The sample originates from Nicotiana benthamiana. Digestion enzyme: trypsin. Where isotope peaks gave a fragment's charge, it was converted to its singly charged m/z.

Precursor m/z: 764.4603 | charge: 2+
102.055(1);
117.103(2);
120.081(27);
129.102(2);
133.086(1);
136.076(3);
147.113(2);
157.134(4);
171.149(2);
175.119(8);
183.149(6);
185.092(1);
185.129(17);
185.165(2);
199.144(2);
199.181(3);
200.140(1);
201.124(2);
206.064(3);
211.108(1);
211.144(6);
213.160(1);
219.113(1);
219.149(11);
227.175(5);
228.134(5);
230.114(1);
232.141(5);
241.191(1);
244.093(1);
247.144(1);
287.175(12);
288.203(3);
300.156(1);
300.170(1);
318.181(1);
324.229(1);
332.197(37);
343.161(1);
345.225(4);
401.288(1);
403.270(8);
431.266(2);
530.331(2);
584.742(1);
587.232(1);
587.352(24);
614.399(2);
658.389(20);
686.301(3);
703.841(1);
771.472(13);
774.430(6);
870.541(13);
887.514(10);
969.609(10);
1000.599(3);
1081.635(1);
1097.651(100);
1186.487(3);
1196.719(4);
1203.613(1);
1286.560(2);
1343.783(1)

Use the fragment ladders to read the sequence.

Neutral mass 1526.906 Da (precursor m/z 764.4603, 2+).

y ions in order from the C-terminus, measured from water plus a proton (19.018):
y1 175.119: +156.101 = R
y2 288.203: +113.084 = L/I
y3 401.288: +113.085 = L/I
y5 614.399: +213.111 = a mass that would fit G + R, or N + V
y6 774.430: +160.031 = C(+57.02)
y7 887.514: +113.084 = L/I
y8 1000.599: +113.085 = L/I
y9 1097.651: +97.052 = P
y10 1196.719: +99.068 = V
y11 1343.783: +147.064 = F
Taking the last y ion from MH+ leaves 184.13 = a mass that would fit A + L/I

b-ion ladder, read starting at the N-terminus, from a single proton (1.007):
b2 185.129: +184.122 = a mass that would fit A + L/I
b3 332.197: +147.068 = F
b4 431.266: +99.069 = V

So far the sequence reads {184.122}FVPLLC[Carbamidomethyl]{213.111}LLR, with masses in place of the unread parts. Read L as L or I.

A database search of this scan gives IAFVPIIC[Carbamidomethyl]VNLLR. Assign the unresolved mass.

184.122 Da is IA, whose residues add up to 184.121.
213.111 Da is VN, whose residues add up to 213.111.
Its calculated mass is 1526.901 Da, and the precursor gives 1526.906.

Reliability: 0.99
Fragment ions:
| m/z | ion |
|---|---|
| 175.119 | y(1) |
| 288.203 | y(2) |
| 401.288 | y(3) |
| 614.399 | y(5) |
| 774.430 | y(6) |
| 887.514 | y(7) |
| 1000.599 | y(8) |
| 1097.651 | y(9) |
| 1196.719 | y(10) |
| 1343.783 | y(11) |
| 185.129 | b(2) |
| 332.197 | b(3) |
| 431.266 | b(4) |
| 157.134 | a(2) |
| 403.270 | a(4) |
| 183.149 | int(PI-CO) |
| 199.181 | int(II-CO) |
| 200.140 | int(NL-CO) |
| 211.144 | int(PI) |
| 219.113 | int(AF) |
| 219.149 | int(FV-CO) |
| 227.175 | int(II) |
| 228.134 | int(NL) |
| 247.144 | int(FV) |
| 318.181 | int(AFV) |
| 324.229 | int(PII) |
| 120.081 | imm F |